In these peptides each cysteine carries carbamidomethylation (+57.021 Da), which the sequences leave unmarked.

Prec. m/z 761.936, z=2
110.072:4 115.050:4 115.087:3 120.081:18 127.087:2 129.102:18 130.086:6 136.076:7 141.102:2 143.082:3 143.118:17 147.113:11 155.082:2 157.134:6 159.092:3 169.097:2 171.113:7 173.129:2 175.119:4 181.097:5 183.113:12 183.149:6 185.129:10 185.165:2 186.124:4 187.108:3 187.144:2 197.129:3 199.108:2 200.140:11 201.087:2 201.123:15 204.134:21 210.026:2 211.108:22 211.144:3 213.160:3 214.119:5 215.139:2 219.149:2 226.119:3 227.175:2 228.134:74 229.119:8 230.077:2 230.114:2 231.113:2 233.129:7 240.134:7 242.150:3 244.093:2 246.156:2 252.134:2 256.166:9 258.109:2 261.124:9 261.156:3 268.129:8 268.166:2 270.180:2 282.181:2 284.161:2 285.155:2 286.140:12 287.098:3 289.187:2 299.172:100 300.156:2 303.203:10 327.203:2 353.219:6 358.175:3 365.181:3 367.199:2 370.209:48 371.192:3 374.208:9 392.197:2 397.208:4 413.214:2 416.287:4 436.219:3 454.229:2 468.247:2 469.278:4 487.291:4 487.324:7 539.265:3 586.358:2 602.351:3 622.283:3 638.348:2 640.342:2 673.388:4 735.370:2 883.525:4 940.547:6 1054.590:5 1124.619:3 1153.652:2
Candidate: [Carbamyl]-AIAAVNGPIADALVGK
Certainty: 90%
Mods: carbamylation on the N-terminus
Matched intensity: 65%
Protein match: Enolase (eno, A0A191W6B1)
Protein's organism: Vibrio anguillarum
Fragment matches: y1 = 147.113, y2 = 204.134, y3 = 303.203, y4 = 416.287, y5 = 487.324, y6 = 602.351, y7 = 673.388, y9 = 883.525, y10 = 940.547, y11 = 1054.590, y12 = 1153.652, b1 = 115.050, b2 = 228.134, b3 = 299.172, b4 = 370.209, b5 = 469.278, b7 = 640.342, y1-18 = 129.102, y1-17 = 130.086, y2-18 = 186.124, y2-17 = 187.108, a2 = 200.140, internal-AA-28 = 115.087, internal-GP-28 = 127.087, internal-AA = 143.082, internal-AV-28 = 143.118, internal-GP = 155.082, internal-IA-28 = 157.134, internal-AV = 171.113, internal-PI-28 = 183.149, internal-IA = 185.129, internal-LV-28 = 185.165, internal-PI = 211.144, internal-LV = 213.160, internal-VN = 214.119, internal-AAV = 242.150, internal-IAA = 256.166, internal-ADA = 258.109, internal-GPI = 268.166, internal-LVG = 270.180, internal-PIA = 282.181, internal-AVN = 285.155, internal-IAD = 300.156, internal-IADA = 371.192, internal-PIAD = 397.208, internal-PIADA = 468.247

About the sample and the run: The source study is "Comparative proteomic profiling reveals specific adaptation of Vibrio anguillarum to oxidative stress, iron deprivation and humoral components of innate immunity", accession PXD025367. Species: Vibrio anguillarum. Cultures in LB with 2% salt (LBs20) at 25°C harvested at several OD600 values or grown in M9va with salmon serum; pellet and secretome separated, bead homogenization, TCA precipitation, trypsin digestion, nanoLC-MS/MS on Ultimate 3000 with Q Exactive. Proteins were proteolysed with trypsin. The instrument in this experiment was Q Exactive; ions were fragmented by HCD.